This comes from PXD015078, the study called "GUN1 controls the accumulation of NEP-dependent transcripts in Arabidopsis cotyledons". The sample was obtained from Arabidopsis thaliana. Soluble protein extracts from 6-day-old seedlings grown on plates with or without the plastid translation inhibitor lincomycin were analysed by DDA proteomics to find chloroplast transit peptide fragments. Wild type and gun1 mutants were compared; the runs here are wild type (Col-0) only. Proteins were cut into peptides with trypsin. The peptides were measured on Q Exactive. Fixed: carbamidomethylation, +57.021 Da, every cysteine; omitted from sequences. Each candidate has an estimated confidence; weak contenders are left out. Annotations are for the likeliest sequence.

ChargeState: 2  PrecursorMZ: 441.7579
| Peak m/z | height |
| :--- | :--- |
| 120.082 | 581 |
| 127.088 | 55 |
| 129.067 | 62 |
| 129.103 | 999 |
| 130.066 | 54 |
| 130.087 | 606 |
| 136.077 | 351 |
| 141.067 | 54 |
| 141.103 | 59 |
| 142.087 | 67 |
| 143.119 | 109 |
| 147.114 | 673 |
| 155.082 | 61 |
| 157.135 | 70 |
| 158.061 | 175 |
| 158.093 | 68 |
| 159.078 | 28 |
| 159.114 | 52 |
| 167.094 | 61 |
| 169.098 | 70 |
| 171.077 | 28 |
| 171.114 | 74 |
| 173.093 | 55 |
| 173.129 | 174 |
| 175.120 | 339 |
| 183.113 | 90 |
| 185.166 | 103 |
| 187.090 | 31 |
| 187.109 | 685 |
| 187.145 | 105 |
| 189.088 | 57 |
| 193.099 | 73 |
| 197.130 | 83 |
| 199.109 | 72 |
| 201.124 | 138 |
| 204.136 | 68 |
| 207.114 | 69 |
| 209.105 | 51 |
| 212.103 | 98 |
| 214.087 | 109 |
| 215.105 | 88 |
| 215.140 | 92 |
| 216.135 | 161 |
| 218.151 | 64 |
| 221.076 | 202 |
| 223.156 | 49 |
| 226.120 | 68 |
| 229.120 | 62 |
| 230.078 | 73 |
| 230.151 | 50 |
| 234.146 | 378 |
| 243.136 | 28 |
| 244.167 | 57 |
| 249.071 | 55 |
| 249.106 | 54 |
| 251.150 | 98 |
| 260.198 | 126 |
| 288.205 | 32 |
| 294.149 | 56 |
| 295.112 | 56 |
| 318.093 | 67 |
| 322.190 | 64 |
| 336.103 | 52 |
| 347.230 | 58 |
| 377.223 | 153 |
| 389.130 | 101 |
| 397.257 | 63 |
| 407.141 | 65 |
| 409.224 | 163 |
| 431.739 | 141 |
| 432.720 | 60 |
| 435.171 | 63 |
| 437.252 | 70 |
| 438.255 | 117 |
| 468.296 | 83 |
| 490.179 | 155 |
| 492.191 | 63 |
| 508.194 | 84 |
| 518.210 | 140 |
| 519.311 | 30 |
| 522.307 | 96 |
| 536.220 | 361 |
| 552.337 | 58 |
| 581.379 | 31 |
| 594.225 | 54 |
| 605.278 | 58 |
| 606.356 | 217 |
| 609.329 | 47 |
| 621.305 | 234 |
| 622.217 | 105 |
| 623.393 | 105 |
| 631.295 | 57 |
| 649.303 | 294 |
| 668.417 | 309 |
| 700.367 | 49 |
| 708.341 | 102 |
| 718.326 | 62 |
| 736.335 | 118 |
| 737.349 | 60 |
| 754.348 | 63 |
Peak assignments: 147.114 is y1 +K; 260.198 is y2 +I; 397.257 is y3 +H; 468.296 is y4 +A; 581.379 is y5 +L; 668.417 is y6 +S; 215.105 is b2 +DV; 129.103 is y1-H2O; 130.087 is y1-NH3; 187.109 is a2; 322.190 is LAH internal; 409.224 is SLAH internal
Leading candidate: DVSLAHIK
Match confidence: very strong
Modified residues: none
Molecular formula: C39H67N11O12
Precursor mass error: +4.7 ppm
Intensity explained: 30%
Cleavages seen: 6 of 7
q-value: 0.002